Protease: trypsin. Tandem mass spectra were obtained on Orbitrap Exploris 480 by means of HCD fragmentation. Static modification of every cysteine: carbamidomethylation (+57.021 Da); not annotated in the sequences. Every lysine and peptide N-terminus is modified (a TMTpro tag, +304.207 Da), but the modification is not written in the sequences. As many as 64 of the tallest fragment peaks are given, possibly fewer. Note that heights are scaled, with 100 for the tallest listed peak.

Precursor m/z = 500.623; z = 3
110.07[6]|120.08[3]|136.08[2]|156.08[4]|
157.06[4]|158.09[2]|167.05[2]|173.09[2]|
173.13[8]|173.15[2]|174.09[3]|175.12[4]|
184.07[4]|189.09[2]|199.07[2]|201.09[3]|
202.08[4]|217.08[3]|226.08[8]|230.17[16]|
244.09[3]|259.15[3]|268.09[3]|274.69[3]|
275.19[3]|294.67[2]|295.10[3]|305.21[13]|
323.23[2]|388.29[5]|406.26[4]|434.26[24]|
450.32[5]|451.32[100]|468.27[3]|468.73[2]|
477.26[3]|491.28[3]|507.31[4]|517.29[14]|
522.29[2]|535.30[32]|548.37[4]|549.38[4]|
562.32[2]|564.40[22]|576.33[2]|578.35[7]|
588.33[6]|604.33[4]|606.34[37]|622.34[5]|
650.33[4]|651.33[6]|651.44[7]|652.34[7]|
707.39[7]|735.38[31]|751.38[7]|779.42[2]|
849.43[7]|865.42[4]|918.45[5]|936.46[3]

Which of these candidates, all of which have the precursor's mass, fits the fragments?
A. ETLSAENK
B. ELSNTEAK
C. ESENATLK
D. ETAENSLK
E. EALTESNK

D. Matched fragment ions of the b and y series: 3 for A, 3 for B, 5 for C, 9 for D and 2 for E.

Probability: 98%
What each peak is:
173.09: int TA
174.09: int NS-CO
184.07: int NS-H2O
201.09: int AE
202.08: int NS
226.08: int EN-H2O
244.09: int EN
305.21: whole tag
406.26: a1
434.26: b1
451.32: y1
507.31: a2
517.29: b2-H2O
535.30: b2
564.40: y2
578.35: a3
588.33: b3-H2O
606.34: b3
651.44: y3
707.39: a4
735.38: b4
849.43: b5
918.45: b6-H2O
936.46: b6